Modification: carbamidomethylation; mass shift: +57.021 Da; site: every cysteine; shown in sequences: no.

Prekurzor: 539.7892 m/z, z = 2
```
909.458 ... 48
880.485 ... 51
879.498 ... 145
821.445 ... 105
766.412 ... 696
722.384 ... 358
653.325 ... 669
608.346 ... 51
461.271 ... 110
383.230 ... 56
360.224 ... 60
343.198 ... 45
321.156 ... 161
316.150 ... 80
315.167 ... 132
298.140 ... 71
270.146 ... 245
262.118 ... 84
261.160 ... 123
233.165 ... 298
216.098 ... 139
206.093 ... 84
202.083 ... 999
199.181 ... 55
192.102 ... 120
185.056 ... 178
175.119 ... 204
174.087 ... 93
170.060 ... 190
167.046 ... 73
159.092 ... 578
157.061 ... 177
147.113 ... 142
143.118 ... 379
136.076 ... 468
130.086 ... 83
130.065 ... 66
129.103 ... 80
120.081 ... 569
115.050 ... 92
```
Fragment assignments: 120.08 imm F | 129.10 y1-18 | 130.09 y1-17 | 143.12 a2 | 147.11 y1 | 159.09 imm W | 315.17 internal TNV | 343.20 y3-17 | 360.22 y3 | 461.27 y4 | 608.35 y5 | 722.38 y6
First choice: AVWNFTNVK
Chance of being right: 0.99
Modified residues: none; Mass error: +2.9 ppm; Bonds covered: 5 of 8; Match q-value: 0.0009; Measured neutral mass: 1077.564 Da; Residues the ladder does not order: A1-W3, N7-V8

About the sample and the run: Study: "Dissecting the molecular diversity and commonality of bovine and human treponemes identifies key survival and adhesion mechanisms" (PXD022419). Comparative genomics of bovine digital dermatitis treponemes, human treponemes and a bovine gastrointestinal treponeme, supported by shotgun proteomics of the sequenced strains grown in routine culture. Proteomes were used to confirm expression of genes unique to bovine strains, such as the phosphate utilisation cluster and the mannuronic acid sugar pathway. Recorded for this sample: organism: Treponema pedis; material: cell pellet. The proteins had been digested by trypsin. Measured on Q Exactive.